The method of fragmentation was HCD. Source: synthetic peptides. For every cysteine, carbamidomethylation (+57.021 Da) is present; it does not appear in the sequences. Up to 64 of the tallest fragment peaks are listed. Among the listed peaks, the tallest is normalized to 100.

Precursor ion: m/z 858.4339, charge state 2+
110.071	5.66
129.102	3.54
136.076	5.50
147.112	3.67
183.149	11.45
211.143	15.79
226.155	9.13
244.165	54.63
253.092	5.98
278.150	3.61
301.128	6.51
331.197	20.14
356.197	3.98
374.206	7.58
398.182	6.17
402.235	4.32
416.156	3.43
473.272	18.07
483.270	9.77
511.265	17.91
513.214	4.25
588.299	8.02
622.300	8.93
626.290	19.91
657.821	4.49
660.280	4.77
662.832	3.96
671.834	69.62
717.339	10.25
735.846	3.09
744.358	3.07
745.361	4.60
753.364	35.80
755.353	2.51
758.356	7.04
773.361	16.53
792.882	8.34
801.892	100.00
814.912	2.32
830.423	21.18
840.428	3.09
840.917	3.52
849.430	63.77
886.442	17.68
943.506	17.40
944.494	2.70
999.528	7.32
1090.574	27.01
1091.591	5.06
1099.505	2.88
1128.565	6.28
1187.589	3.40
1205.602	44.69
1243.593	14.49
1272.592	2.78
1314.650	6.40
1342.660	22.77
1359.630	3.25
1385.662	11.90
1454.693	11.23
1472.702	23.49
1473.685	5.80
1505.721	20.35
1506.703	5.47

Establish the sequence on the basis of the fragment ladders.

Neutral precursor mass: 1714.853 Da, from m/z 858.4339 at charge 2+.

y series | from C-terminus | start H2O + H+ (19.018):
y1 147.112: +128.094 = K
y2 244.165: +97.053 = P
y3 331.197: +87.032 = S
y4 402.235: +71.038 = A
y5 473.272: +71.037 = A
y6 588.299: +115.027 = D
y7 717.339: +129.040 = E
y8 830.423: +113.084 = L/I
y9 943.506: +113.083 = L/I
y10 1090.574: +147.068 = F
y11 1205.602: +115.028 = D
y12 1342.660: +137.058 = H
y13 1505.721: +163.061 = Y
Intact peptide (MH+) less the final y ion: 210.14 = a gap consistent with L/I + P

From a start of one proton (1.007), the b ions read from the N-terminal end:
b2 211.143: +210.136 = a gap consistent with L/I + P
b3 374.206: +163.063 = Y
b4 511.265: +137.059 = H
b5 626.290: +115.025 = D
b6 773.361: +147.071 = F
b7 886.442: +113.081 = L/I
b8 999.528: +113.086 = L/I
b9 1128.565: +129.037 = E
b10 1243.593: +115.028 = D
b12 1385.662: +142.069 = maybe A + A
b13 1472.702: +87.040 = S
Beyond the last b ion, up to the whole peptide (MH+, less water): 225.15 = a gap consistent with K + P

From these steps alone: <210.136>YHDFLLEDAASPK. Any L could be I.

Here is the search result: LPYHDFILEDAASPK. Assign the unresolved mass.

Gap 210.136 -> LP (210.137)
Its calculated mass is 1714.857 Da, and the precursor gives 1714.853.

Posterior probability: 99%
Ions assigned: 110.071 [imm(H)] | 129.102 [y1-H2O] | 136.076 [imm(Y)] | 147.112 [y1] | 183.149 [a2] | 211.143 [b2] | 226.155 [y2-H2O] | 244.165 [y2] | 253.092 [internal-HD] | 301.128 [internal-YH] | 331.197 [y3] | 356.197 [b3-H2O] | 374.206 [b3] | 398.182 [internal-PYH] | 402.235 [y4] | 416.156 [internal-YHD] | 473.272 [y5] | 483.270 [a4] | 511.265 [b4] | 588.299 [y6] | 622.300 [b10++] | 626.290 [b5] | 657.821 [b11++] | 660.280 [internal-PYHDF] | 662.832 [y12-H2O++] | 671.834 [y12++] | 717.339 [y7] | 744.358 [y13-H2O++] | 745.361 [a6] | 753.364 [y13++] | 755.353 [b6-H2O] | 773.361 [b6] | 792.882 [y14-H2O++] | 801.892 [y14++] | 830.423 [y8] | 849.430 [prec-H2O++] | 886.442 [b7] | 943.506 [y9] | 999.528 [b8] | 1090.574 [y10] | 1128.565 [b9] | 1187.589 [y11-H2O] | 1205.602 [y11] | 1243.593 [b10] | 1342.660 [y12] | 1385.662 [b12] | 1454.693 [b13-H2O] | 1472.702 [b13] | 1505.721 [y13]